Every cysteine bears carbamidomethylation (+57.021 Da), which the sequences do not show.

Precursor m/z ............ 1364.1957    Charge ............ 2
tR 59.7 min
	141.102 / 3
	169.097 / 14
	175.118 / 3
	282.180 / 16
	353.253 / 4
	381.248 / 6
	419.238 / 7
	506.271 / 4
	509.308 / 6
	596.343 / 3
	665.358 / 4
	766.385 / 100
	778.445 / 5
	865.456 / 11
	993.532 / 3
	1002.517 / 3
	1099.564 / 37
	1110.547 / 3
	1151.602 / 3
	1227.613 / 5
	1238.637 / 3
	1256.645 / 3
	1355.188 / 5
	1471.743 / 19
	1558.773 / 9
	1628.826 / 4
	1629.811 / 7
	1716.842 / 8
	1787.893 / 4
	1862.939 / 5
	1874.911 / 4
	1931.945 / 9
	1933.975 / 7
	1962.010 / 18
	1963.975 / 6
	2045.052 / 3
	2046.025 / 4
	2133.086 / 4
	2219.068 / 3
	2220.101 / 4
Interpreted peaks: y1 = 175.12, y3 = 419.24, y4 = 506.27, y6 = 766.39, y7 = 865.46, y8 = 1002.52, y9 = 1099.56, y10 = 1227.61, y12 = 1471.74, y13 = 1558.77, y14 = 1629.81, y15 = 1716.84, y16 = 1787.89, y17 = 1874.91, y18 = 1931.95, y21 = 2219.07, b2 = 169.10, b3 = 282.18, b4 = 381.25, b5 = 509.31, b6 = 596.34, b14 = 1256.65, b17 = 1628.83, b19 = 1862.94, b20 = 1962.01, b7-H2O = 665.36, b8-H2O = 778.45, b11-H2O = 993.53, b13-H2O = 1151.60, b14-H2O = 1238.64, a2 = 141.10, a4 = 353.25, precursor-H2O 2+ = 1355.19
Possible peptides: {"PAIVQSSLGSASASPFQPHVPYSPFR": "99%"}
Formula: C125H187N33O36
Theoretical neutral mass: 2726.3816 Da
Error: -1.8 ppm
Share of listed intensity explained: 91%
Source protein: Protein LSM14 homolog B (LSM14B, Q9BX40)
Position in protein: 93-118

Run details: Sample from Homo sapiens. Method used for fragmentation: HCD.